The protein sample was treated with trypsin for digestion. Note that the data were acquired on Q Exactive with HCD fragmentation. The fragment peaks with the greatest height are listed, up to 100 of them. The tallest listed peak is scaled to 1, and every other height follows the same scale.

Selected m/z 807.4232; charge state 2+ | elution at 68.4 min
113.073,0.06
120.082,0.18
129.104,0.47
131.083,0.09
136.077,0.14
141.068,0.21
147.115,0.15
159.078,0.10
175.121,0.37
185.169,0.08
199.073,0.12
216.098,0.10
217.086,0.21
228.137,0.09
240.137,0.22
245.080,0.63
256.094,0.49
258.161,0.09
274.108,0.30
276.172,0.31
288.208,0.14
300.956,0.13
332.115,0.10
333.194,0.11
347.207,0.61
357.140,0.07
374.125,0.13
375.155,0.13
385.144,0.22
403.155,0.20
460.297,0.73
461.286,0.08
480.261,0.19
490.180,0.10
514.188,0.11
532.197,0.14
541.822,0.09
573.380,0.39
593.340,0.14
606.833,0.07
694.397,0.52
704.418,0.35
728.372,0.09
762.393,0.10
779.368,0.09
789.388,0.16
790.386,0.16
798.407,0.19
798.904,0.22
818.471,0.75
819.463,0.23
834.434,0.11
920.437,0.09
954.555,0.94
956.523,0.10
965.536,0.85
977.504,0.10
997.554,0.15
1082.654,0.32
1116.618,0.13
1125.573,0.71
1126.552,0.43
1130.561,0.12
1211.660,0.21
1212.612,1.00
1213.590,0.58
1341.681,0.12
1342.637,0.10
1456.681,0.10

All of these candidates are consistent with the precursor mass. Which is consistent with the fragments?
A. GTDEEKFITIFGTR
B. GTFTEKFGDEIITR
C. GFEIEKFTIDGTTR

Answer: A (GTDEEKFITIFGTR). Matching the b and y ions to the spectrum gives 14 for A, 3 for B and 1 for C.

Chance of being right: 99%
Labelled peaks: 120.082 is immonium F; 131.083 is a2; 141.068 is b2-H2O; 159.078 is b2; 175.121 is y1; 256.094 is b3-H2O; 258.161 is y2-H2O; 274.108 is b3; 276.172 is y2; 333.194 is y3; 374.125 is internal DEE; 375.155 is a4; 385.144 is b4-H2O; 403.155 is b4; 480.261 is y4; 514.188 is b5-H2O; 532.197 is b5; 541.822 is y9^2; 593.340 is y5; 694.397 is y6; 728.372 is y12^2; 798.407 is prec-H2O^2; 798.904 is prec-NH3^2; 920.437 is b8; 954.555 is y8; 1082.654 is y9; 1211.660 is y10